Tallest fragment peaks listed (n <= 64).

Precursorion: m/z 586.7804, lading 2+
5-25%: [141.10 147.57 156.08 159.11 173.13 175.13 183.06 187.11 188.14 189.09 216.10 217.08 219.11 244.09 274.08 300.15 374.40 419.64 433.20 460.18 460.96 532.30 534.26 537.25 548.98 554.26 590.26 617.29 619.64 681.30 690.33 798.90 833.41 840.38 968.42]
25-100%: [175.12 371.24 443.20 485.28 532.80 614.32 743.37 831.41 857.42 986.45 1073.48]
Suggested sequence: VSENEENPVR (confident, 99%)
Molecular formula: C47H77N15O20
Calculated monoisotopic mass: 1171.5469 Da
Cleavages seen: 8 of 9
Organism: Homo sapiens
Precursor neutral mass: 1171.546 Da
Labelled peaks:
  175.12 y1+
  371.24 y3+
  485.28 y4+
  614.32 y5+
  743.37 y6+
  857.42 y7+
  986.45 y8+
  1073.48 y9+
  537.25 y9++
  187.11 b2+
  840.38 y7-NH3+
  968.42 y8-H2O+
  159.11 a2+
  189.09 int SE-CO
  216.10 int EN-CO
  217.08 int SE
  244.09 int EN

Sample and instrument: Sampled organism(s): Homo sapiens. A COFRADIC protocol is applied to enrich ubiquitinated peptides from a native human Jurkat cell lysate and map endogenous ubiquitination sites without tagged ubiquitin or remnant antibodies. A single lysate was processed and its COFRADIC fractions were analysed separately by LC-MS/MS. The sample: run type: fraction series; strain: Jurkat; material: cell lysate; extract: ubiquitinated peptides (COFRADIC enrichment); method: Q Exactive. The fragments were produced by HCD.